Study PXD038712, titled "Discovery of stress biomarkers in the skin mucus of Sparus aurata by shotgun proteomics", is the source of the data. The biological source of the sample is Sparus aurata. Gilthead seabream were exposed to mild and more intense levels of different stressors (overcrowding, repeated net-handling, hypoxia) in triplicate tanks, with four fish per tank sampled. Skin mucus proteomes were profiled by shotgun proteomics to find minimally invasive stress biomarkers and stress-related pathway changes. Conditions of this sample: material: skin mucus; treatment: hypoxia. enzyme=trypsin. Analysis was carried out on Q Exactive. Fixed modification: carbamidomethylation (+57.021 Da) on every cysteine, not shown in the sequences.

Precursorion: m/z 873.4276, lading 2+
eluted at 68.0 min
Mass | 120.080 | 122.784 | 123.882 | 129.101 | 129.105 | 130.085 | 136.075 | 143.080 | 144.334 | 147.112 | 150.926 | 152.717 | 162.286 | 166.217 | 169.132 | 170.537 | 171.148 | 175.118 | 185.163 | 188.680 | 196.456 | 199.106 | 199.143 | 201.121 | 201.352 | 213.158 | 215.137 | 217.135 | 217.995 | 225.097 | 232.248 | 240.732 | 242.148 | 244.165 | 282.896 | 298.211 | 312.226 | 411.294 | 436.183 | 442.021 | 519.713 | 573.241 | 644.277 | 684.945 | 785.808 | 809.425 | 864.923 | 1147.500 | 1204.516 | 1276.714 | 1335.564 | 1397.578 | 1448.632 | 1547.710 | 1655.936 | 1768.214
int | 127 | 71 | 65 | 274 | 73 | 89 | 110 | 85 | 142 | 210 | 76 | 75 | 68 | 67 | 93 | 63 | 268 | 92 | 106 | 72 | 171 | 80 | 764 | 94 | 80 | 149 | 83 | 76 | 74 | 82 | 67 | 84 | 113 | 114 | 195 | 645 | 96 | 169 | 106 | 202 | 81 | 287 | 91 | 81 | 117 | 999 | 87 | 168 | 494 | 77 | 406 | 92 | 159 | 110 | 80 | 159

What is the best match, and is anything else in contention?
VVVLMGSTSDLAHCEK (very strong)

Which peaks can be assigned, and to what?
{"147.112": "y1", "436.183": "y3", "573.241": "y4", "644.277": "y5", "1147.500": "y10", "1204.516": "y11", "1335.564": "y12", "1448.632": "y13", "1547.710": "y14", "199.143": "b2", "298.211": "b3", "411.294": "b4", "129.101": "y1-18", "130.085": "y1-17", "171.148": "a2", "185.163": "int. VL-28", "213.158": "int. VL", "312.226": "int. VVL"}